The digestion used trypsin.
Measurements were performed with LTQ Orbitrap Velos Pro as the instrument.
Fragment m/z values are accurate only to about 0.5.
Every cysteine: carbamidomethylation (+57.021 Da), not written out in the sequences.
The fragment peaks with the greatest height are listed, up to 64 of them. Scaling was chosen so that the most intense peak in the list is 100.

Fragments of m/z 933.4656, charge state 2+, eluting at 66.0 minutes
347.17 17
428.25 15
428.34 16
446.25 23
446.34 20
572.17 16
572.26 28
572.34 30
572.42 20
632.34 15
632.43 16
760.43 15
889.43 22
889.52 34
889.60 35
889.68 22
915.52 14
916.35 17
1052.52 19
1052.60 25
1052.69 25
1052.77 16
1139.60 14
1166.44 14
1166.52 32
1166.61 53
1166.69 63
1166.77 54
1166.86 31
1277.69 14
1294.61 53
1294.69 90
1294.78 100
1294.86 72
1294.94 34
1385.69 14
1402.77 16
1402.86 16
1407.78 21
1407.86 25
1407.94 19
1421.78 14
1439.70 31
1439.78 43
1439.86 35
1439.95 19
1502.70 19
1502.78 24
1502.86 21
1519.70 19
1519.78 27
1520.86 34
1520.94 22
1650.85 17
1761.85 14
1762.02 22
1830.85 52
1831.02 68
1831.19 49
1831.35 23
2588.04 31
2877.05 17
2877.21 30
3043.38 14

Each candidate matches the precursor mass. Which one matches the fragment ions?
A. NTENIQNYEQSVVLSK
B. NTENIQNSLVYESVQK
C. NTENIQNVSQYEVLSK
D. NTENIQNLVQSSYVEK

Candidate A. Count of matched b and y ions: 12 for A, 6 for B, 9 for C and 6 for D.

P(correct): 0.99
Matched peaks: 347.17 (y3+), 428.34 (y4-H2O+), 446.25 (y4+), 572.34 (b5+), 632.43 (y6+), 760.43 (y7+), 889.60 (y8+), 1052.60 (y9+), 1166.69 (y10+), 1277.69 (y11-NH3+), 1294.78 (y11+), 1402.86 (b12-H2O+), 1407.86 (y12+), 1502.78 (b13-NH3+), 1519.78 (b13+), 1650.85 (y14+)